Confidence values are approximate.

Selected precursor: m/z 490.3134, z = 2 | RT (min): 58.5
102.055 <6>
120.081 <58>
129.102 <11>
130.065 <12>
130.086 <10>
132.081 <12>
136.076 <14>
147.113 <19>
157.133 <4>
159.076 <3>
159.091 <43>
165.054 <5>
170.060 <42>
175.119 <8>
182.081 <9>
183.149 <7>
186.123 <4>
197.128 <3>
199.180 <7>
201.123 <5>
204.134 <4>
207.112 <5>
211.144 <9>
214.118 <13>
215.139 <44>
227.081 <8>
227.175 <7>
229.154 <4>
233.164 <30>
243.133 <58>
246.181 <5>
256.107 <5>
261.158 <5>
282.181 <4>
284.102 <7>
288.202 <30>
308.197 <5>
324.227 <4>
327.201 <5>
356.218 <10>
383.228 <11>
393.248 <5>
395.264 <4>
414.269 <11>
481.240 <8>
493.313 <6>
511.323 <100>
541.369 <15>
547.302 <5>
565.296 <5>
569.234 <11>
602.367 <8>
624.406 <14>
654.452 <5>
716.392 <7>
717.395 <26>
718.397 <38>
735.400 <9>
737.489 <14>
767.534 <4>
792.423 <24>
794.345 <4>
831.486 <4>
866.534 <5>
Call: LEILPPLGK
Estimated confidence: 99%
Alternatives: nothing close
Elemental formula: C47H82N10O12
Precursor error: +0.9 ppm
Matched intensity: 36%
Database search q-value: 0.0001
From protein: Synembryn-A-like (LOC116297492, A0A6P8I1D7)
Measured neutral mass: 978.612 Da
Order not fixed by the main ion series: P6-L7
Interpreted peaks:
immonium E: 102.055
y1-H2O: 129.102
y1-NH3: 130.086
y1: 147.113
y2-H2O: 186.123
y2: 204.134
a2: 215.139
b2: 243.133
internal LPP: 308.197
internal ILP: 324.227
b3: 356.218
y4: 414.269
y5: 511.323
y6: 624.406
y7: 737.489
y8: 866.534

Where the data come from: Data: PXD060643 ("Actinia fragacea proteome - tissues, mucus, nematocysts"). Taxon: Actinia fragacea. The sample: material: nematocysts; extract: SDT buffer protein extract, trypsin digest. Proteins were proteolysed with trypsin. Data acquired on Q Exactive HF.